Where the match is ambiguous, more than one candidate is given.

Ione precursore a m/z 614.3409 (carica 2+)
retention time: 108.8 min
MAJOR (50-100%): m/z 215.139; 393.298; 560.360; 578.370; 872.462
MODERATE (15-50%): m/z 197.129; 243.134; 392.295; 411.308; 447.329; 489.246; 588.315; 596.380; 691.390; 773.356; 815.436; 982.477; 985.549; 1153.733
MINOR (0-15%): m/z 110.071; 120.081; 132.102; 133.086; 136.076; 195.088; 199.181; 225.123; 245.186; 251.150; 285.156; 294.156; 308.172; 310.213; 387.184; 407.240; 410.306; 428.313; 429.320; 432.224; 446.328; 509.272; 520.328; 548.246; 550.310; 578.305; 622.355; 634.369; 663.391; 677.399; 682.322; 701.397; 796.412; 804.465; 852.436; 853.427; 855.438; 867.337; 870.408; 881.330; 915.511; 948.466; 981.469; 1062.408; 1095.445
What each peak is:
432.224,y3
489.246,y4
588.315,y5
701.397,y6
815.436,y7
872.462,y8
985.549,y9
243.134,b2
855.438,y8-NH3
225.123,b2-H2O
509.272,b5-H2O
622.355,b6-H2O
915.511,b9-H2O
215.139,a2
285.156,internal IGN
294.156,internal VGH
308.172,internal GHL
407.240,internal LVGH
110.071,H immonium
136.076,Y immonium
Best hit: ELIGNLVGHLY
How sure: 0.99
Formula: C57H90N14O16
Theoretical neutral mass: 1226.6659 Da
Share of listed intensity explained: 37%
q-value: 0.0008
Protein match: Derlin-1 (DERL1, Q9BUN8)
Position in protein: 173-183
Protein's organism: Homo sapiens
Precursor neutral mass: 1226.667 Da

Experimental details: Sample origin: Homo sapiens. Experimental condition: material: primary tumor tissue (colon); clinical group: colorectal adenocarcinoma; extract: HLA class I peptides (W6/32 immunoprecipitation). Note that the peptides were measured with no protease digestion. Data acquired on Orbitrap Ascend.